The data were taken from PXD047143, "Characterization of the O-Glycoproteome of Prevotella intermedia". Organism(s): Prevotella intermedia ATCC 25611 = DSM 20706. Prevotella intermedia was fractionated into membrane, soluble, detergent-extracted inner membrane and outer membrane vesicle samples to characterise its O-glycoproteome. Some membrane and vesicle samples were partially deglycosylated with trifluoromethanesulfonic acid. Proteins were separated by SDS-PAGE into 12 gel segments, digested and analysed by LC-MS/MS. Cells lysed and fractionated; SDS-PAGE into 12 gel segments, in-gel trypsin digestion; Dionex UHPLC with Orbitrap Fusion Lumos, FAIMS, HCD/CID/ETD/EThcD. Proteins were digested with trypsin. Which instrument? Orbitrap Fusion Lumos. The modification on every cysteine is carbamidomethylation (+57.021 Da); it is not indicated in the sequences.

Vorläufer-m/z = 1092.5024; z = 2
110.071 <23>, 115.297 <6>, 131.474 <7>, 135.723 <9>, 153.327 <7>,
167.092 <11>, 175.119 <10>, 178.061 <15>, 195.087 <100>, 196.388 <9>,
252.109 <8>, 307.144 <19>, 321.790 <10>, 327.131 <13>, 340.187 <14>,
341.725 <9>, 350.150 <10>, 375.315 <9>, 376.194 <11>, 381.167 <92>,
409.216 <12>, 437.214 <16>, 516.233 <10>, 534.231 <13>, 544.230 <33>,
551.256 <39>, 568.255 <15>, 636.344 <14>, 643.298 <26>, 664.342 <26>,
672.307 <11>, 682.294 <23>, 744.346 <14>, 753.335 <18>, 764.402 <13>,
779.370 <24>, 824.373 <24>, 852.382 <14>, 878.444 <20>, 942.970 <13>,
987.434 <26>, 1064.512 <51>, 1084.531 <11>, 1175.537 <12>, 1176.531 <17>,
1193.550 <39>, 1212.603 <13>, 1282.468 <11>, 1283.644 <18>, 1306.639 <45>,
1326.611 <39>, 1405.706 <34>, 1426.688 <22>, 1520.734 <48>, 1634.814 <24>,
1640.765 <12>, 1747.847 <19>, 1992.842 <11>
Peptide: GHWYVTNPEIYAANNFCK (99%)
Modified residues: only the fixed ones | Molecular formula: C100H138N26O28S | Backbone bonds with an ion: 12 of 17 | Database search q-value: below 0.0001 | Measured neutral mass: 2182.990 Da | Residues the ladder does not order: G1-H2, P8-I10, N15-F16, C17-K18
Fragment annotation: b2+ 195.087 | b3+ 381.167 | y11+ 1326.611 | b4+ 544.230 | b5+ 643.298 | y8+ 987.434 | y7+ 824.373 | y5+ 682.294 | imm(H) 110.071 | y2+ 307.144 | y6+ 753.335 | y4+ 568.255 | b6+ 744.346 | internal-PEI 340.187 | b9-NH3++ 534.231 | y14+ 1640.765 | a2+ 167.092 | b11-NH3++ 672.307 | a4+ 516.233 | internal-WY 350.150